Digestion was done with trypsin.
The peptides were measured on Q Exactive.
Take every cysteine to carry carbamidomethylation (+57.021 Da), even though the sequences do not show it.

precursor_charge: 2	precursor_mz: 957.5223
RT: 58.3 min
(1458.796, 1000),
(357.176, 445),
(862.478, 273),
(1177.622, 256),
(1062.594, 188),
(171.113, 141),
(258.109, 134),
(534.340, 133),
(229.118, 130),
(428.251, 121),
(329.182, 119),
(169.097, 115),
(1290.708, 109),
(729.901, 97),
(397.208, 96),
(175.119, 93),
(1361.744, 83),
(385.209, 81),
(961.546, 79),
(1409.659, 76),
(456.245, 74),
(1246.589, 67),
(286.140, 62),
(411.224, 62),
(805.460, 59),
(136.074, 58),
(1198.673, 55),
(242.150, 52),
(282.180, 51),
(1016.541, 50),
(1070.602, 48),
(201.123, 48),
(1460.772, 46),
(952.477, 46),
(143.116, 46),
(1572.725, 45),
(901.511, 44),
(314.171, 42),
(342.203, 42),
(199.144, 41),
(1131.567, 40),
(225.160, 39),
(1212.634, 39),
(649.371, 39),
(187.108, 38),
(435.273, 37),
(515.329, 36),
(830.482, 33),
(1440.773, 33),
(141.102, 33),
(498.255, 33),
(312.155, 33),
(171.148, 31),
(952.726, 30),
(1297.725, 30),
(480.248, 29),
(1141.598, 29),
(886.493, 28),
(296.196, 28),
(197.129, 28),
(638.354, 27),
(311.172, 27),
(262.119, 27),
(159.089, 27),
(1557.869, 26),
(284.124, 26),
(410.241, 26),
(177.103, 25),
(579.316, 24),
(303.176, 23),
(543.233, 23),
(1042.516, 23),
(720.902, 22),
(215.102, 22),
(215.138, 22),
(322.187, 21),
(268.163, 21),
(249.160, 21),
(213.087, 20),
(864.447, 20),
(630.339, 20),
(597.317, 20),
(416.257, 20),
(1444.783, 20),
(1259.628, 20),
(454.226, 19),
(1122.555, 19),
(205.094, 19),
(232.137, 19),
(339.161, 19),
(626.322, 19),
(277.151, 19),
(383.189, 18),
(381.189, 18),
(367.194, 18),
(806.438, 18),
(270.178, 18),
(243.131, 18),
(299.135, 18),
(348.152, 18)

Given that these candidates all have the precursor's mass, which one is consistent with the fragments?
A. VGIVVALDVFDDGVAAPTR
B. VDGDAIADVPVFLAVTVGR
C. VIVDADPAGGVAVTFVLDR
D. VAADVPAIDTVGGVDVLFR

D: VAADVPAIDTVGGVDVLFR. Matched ions (b and y): 2 for A, 3 for B, 2 for C and 19 for D.

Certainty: almost certain, 99%
Explained peaks: int(PA-CO) 141.102; a2+ 143.116; int(PA) 169.097; b2+ 171.113; y1+ 175.119; int(DV-CO) 187.108; int(VP) 197.129; int(TV) 201.123; int(DV) 215.102; int(ID) 229.118; b3+ 242.150; int(AAD) 258.109; int(PAI) 282.180; int(ADV) 286.140; int(DVP) 312.155; int(VDV) 314.171; y2+ 322.187; a4+ 329.182; b4+ 357.176; int(PAID) 397.208; a5+ 428.251; y3+ 435.273; b5+ 456.245; int(PAIDT) 498.255; y4+ 534.340; y5+ 649.371; y14-H2O++ 720.902; y14++ 729.901; y7+ 805.460; y8+ 862.478; y9+ 961.546; y10+ 1062.594; y11+ 1177.622; y12+ 1290.708; y13+ 1361.744; y14-H2O+ 1440.773; y14+ 1458.796; y15+ 1557.869